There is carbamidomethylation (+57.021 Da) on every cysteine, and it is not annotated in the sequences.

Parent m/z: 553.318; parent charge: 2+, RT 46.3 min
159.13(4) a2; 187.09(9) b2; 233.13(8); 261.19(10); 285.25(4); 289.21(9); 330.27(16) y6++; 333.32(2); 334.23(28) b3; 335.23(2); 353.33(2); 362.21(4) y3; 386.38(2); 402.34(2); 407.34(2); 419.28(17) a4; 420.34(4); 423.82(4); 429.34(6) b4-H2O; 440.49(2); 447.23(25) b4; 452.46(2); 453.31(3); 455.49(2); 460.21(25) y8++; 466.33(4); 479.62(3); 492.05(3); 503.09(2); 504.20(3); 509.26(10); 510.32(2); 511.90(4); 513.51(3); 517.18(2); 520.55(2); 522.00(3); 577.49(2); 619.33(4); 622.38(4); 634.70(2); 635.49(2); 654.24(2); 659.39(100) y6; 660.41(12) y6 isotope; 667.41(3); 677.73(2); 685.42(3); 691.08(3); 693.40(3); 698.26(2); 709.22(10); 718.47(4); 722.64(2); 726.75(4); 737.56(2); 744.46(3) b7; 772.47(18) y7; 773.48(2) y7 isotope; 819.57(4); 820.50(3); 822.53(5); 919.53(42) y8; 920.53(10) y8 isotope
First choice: SVFLPTVSQK
Certainty: 0.90
Modified residues: none; Elemental formula: C51H84N12O15; Calculated monoisotopic mass: 1104.6179 Da; Explained intensity: 65%; Cleavages seen: 4 of 9; Measured neutral mass: 1104.621 Da

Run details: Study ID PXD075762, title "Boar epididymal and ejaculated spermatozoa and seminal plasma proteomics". The origin of the sample is Sus scrofa domesticus. Enzyme used for proteolysis: trypsin. The peptide ions were fragmented by CID; the mass spectrometer was LTQ Orbitrap Velos. Fragments were measured at unit resolution, so match them within 0.5 m/z.